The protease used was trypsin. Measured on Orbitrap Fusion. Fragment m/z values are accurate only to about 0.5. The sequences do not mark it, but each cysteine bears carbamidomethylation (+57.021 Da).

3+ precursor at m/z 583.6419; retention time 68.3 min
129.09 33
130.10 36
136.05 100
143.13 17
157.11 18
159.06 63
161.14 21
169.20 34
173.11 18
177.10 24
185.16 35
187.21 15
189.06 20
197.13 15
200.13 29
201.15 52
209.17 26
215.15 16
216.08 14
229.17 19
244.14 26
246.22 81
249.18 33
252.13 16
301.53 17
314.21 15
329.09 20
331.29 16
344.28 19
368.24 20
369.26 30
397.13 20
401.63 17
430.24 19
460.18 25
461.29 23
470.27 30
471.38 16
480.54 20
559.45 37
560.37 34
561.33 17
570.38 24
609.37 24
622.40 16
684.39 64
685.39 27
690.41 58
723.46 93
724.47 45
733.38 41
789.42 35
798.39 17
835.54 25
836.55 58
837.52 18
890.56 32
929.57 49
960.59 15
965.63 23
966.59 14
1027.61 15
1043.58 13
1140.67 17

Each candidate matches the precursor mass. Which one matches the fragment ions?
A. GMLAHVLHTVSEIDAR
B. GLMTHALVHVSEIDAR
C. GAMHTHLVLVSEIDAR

A, GMLAHVLHTVSEIDAR.

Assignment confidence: 99%
Annotated peaks: 246.22 y_2+, 690.41 y_6+, 789.42 y_7+, 890.56 y_8+, 1027.61 y_9+, 1140.67 y_10+, 189.06 b_2+, 609.37 b_6+, 430.24 b_8++, 960.59 b_9+, 157.11 y_1-H2O+, 229.17 y_2-NH3+, 344.28 y_3-NH3+, 161.14 a_2+